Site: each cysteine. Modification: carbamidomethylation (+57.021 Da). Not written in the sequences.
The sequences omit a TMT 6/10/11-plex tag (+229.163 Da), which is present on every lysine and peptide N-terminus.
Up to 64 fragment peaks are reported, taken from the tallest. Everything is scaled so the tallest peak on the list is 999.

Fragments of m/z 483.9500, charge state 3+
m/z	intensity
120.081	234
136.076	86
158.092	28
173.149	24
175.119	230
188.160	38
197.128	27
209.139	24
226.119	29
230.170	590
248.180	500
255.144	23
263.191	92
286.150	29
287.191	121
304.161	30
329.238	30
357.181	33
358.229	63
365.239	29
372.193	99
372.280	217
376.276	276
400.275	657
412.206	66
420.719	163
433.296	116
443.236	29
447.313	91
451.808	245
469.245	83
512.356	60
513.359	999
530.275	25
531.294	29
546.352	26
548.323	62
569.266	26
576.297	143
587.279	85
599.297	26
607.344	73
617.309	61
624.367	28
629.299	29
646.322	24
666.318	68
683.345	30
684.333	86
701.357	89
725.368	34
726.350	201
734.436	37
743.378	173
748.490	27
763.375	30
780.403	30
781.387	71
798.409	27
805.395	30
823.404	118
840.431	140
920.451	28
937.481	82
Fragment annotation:
y1 +R 175.119
y2 +E 304.161
y5 +GER 646.322
y6 +P 743.378
y6^2 372.193
y7 +P 840.431
y7^2 420.719
y8 +P 937.481
y8^2 469.245
b1 +G 287.191
b2 +L 400.275
b3 +L 513.359
y1-NH3 158.092
y2-H2O 286.150
y3-NH3 443.236
y5-NH3 629.299
y6-H2O 725.368
y6-NH3 726.350
y7-NH3 823.404
y7-NH3^2 412.206
y8-NH3 920.451
a2 372.280
PGERE internal 569.266
PPGERE internal 666.318
intact tag 230.170
Candidate: GLLPPPGERER [secure, 99%]
Precursor mass error: -1.4 ppm | Matched intensity: 58% | From protein: Tetratricopeptide repeat protein 9A (TTC9, Q92623) | Protein positions: 89-99

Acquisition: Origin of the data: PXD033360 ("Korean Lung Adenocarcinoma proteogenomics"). The sample was sourced from Homo sapiens. Sample conditions: material: lung tissue; clinical group: never-smoker lung adenocarcinoma without EGFR or ALK alteration; extract: tryptic peptides, high-pH reversed-phase fraction, global proteome; fraction: 23. Cleaved with trypsin. Instrument used: Q Exactive. Fragmentation used: HCD.